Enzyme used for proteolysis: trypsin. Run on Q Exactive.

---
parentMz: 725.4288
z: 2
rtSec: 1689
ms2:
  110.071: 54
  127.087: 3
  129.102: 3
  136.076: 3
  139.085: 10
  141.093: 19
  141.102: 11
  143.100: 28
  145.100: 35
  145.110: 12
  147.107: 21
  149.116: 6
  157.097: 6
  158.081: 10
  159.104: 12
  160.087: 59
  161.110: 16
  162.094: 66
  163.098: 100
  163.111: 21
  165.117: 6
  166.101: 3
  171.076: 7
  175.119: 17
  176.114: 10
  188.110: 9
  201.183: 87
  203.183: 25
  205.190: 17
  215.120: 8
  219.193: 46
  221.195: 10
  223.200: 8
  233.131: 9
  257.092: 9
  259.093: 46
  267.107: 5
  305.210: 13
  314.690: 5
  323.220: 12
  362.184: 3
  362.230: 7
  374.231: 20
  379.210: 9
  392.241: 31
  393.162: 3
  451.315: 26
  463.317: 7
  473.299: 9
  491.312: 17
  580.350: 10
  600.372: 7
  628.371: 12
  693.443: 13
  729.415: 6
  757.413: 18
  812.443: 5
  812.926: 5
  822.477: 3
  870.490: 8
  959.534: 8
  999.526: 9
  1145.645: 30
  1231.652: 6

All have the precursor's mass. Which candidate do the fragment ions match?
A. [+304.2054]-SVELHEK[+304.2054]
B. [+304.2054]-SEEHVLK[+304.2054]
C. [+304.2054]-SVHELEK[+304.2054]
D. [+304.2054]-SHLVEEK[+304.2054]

The answer is C. For the b and y ions, the match counts are 7 for A, 3 for B, 12 for C and 5 for D.

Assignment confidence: 99%
What each peak is:
mz,ion
110.071,H immonium
392.241,b1
451.315,y1
757.413,b4
491.312,b2
305.210,intact tag
693.443,y3
628.371,b3
580.350,y2
473.299,b2-H2O
999.526,b6
379.210,b4^2+
959.534,y5
870.490,b5
600.372,a3
463.317,a2
729.415,a4
822.477,y4